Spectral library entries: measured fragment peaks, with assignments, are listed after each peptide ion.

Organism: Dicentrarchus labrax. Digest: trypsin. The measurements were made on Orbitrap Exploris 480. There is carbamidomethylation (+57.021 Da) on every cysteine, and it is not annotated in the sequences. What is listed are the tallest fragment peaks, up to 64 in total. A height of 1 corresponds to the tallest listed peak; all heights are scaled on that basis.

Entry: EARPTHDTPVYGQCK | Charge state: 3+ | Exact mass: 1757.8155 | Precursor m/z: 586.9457
#ProductMz, Intensity, ion
535.732, 1.000, 
851.408, 0.354, y7
655.287, 0.349, y5
404.191, 0.349, b7²⁺
807.375, 0.297, b7
564.256, 0.274, 
809.379, 0.239, 
454.714, 0.230, b8²⁺
485.208, 0.219, 
262.086, 0.209, 
464.221, 0.196, 
535.230, 0.195, 
572.258, 0.169, 
577.250, 0.169, 
395.186, 0.164, b7-H2O²⁺
169.134, 0.159, 
818.369, 0.159, 
908.422, 0.155, b8
526.726, 0.151, 
492.223, 0.146, y4
563.252, 0.144, 
499.739, 0.136, 
332.680, 0.131, 
478.218, 0.131, 
307.144, 0.126, y2
253.093, 0.125, 
754.356, 0.114, y6
217.082, 0.113, 
129.102, 0.111, y1-H2O
910.427, 0.109, 
426.206, 0.108, y7²⁺
445.709, 0.107, b8-H2O²⁺
955.429, 0.106, 
432.705, 0.104, 
620.265, 0.101, 
559.261, 0.100, 
555.289, 0.099, b5
458.217, 0.095, 
864.413, 0.094, 
481.228, 0.094, 
264.083, 0.093, 
619.268, 0.093, 
866.432, 0.093, 
817.368, 0.092, 
463.722, 0.090, 
171.076, 0.087, 
484.708, 0.087, 
679.336, 0.085, 
323.674, 0.085, 
678.333, 0.084, 
346.677, 0.081, b6²⁺
368.199, 0.078, 
692.346, 0.077, b6
147.113, 0.076, y1
252.109, 0.074, 
234.091, 0.073, 
451.193, 0.073, internal PTHD
197.129, 0.072, 
513.727, 0.069, 
580.943, 0.069, precursor-H2O³⁺
133.043, 0.068, Imm-C(cam)
527.218, 0.068, 
790.370, 0.068, 
890.409, 0.067, b8-H2O
//
Conf.: 99%

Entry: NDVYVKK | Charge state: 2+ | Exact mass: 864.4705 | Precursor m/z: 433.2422
#ProductMz, Intensity, ion
173.128, 1.000, 
600.310, 0.448, 
664.308, 0.417, 
517.273, 0.324, 
129.102, 0.263, y1-H2O
201.123, 0.195, 
230.077, 0.188, b2
300.659, 0.187, 
537.339, 0.175, y4
175.119, 0.133, 
136.076, 0.126, Imm-Y
275.208, 0.117, y2
636.410, 0.117, y5
573.284, 0.081, 
147.113, 0.078, y1
751.432, 0.076, y6
329.145, 0.074, b3
332.656, 0.074, 
202.082, 0.065, a2
184.071, 0.060, 
761.418, 0.059, 
130.086, 0.051, y1-NH3
263.139, 0.047, 
666.308, 0.047, 
228.172, 0.046, 
374.276, 0.044, y3
235.144, 0.043, 
128.107, 0.041, 
460.251, 0.040, 
185.055, 0.039, 
187.108, 0.038, 
424.730, 0.036, precursor-NH3²⁺
166.087, 0.035, 
290.148, 0.035, 
158.093, 0.031, 
350.193, 0.030, 
257.199, 0.030, y2-H2O
382.192, 0.029, 
749.387, 0.028, 
583.283, 0.027, 
378.166, 0.026, internal DVY
401.215, 0.025, 
348.161, 0.023, 
400.714, 0.023, 
324.144, 0.021, 
278.130, 0.020, 
376.223, 0.020, y6²⁺
155.118, 0.020, 
213.051, 0.020, b2-NH3
527.259, 0.020, 
690.347, 0.020, 
284.125, 0.019, 
157.061, 0.018, 
381.215, 0.018, 
120.081, 0.017, 
167.046, 0.017, 
201.145, 0.015, 
205.066, 0.015, 
743.361, 0.015, 
275.114, 0.015, 
733.425, 0.015, y6-H2O
183.113, 0.014, 
283.142, 0.013, 
230.105, 0.013, 
//
Conf.: 99%

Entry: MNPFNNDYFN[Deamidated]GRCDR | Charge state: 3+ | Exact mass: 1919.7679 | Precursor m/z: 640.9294
#ProductMz, Intensity, ion
732.387, 1.000, 
610.326, 0.547, 
497.279, 0.484, 
187.090, 0.449, 
235.094, 0.349, 
1059.044, 0.271, 
217.134, 0.237, 
217.082, 0.219, 
838.349, 0.201, y13²⁺
263.088, 0.155, 
256.145, 0.151, 
789.824, 0.146, y12²⁺
683.860, 0.136, 
159.092, 0.135, 
142.068, 0.133, 
716.288, 0.129, y11²⁺
790.309, 0.117, 
332.153, 0.117, y5²⁺
789.410, 0.110, 
559.235, 0.110, y13³⁺
873.960, 0.108, 
846.107, 0.108, 
189.087, 0.107, 
175.119, 0.103, y1
246.092, 0.098, b2
419.239, 0.090, 
130.065, 0.089, 
284.141, 0.088, 
724.375, 0.086, 
171.076, 0.083, 
403.147, 0.083, 
272.173, 0.078, 
601.817, 0.073, 
740.393, 0.073, 
245.128, 0.072, 
723.869, 0.070, 
201.070, 0.069, 
120.081, 0.068, Imm-F
544.730, 0.063, y8²⁺
391.245, 0.061, 
288.119, 0.059, 
190.072, 0.059, 
659.268, 0.059, y10²⁺
371.175, 0.059, 
953.967, 0.057, 
506.281, 0.056, 
663.300, 0.056, y5
133.043, 0.056, Imm-C(cam)
1191.548, 0.056, 
160.080, 0.052, 
976.517, 0.051, 
488.767, 0.050, 
187.071, 0.048, 
1127.573, 0.048, 
255.143, 0.045, 
1044.540, 0.045, 
1192.572, 0.044, 
845.780, 0.043, 
489.259, 0.043, 
698.392, 0.041, 
389.667, 0.041, y6²⁺
159.077, 0.040, 
821.385, 0.040, 
229.065, 0.039, b2-NH3
//
Conf.: 98%